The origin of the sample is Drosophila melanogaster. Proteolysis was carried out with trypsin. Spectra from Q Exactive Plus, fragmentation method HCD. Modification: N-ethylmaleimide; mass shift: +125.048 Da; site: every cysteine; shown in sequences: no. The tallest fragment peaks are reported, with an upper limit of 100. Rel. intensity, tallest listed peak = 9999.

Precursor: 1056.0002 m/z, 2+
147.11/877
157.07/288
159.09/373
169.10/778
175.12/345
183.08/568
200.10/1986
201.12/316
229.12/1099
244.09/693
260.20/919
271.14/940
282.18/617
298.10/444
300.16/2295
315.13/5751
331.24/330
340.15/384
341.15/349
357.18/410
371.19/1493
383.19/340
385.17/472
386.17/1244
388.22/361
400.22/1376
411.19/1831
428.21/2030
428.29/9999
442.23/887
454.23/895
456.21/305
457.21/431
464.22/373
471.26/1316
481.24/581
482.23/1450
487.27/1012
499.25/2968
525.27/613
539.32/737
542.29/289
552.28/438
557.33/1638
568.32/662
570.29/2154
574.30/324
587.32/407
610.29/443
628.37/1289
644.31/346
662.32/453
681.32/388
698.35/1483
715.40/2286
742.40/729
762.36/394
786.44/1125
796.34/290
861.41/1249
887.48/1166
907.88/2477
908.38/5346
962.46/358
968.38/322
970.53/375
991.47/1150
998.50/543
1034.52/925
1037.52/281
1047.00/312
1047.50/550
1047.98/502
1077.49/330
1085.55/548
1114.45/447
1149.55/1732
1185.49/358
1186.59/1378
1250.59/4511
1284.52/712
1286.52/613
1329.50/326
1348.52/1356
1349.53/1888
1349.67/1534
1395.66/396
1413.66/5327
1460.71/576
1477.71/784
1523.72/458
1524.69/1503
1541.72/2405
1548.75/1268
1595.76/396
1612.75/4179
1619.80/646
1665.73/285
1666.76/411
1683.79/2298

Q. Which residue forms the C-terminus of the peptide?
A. Lysine, symbol K.

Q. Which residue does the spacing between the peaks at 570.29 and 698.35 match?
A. Between the peaks lies a gap of 128.06, matching glutamine (Q), for which the residue mass is 128.06.

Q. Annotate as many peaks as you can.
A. y1 = 147.11, y2 = 260.20, y3 = 331.24, y4 = 428.29, y5 = 557.33, y6 = 628.37, y7 = 715.40, y8 = 786.44, y9 = 887.48, y10 = 1034.52, y11 = 1149.55, y12 = 1250.59, y13 = 1413.66, y14 = 1541.72, y15 = 1612.75, y16 = 1683.79, b2 = 200.10, b3 = 315.13, b4 = 428.21, b5 = 499.25, b6 = 570.29, b7 = 698.35, b8 = 861.41, b9 = 962.46, b10 = 1077.49, y5-H2O = 539.32, y10-CH4SO = 970.53, y11-CH4SO = 1085.55, y12-CH4SO = 1186.59, y13-H2O = 1395.66, y14-CH4SO = 1477.71, y14-H2O = 1523.72, y14-NH3 = 1524.69, y14-H2O^2+ = 762.36, y15-CH4SO = 1548.75, y16-CH4SO = 1619.80, y16-NH3 = 1666.76, b2-NH3 = 183.08, b3-NH3 = 298.10, b4-NH3 = 411.19, b5-H2O = 481.24, b5-NH3 = 482.23, b6-H2O = 552.28, b7-NH3 = 681.32, a4 = 400.22, a5 = 471.26, a6 = 542.29, p-H2O^2+ = 1047.00, p-NH3^2+ = 1047.50, int(PA) = 169.10, int(DL-CO) = 201.12, int(DL) = 229.12, int(QD) = 244.09, int(AAQ) = 271.14, int(PAI) = 282.18, int(DLA) = 300.16, int(QDL) = 357.18, int(DLAA) = 371.19, int(SAEP) = 385.17, int(AQYT) = 464.22

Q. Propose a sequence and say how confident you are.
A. AQDLAAQYTDM[Oxidation]TASAEPAIK (firm, 99%)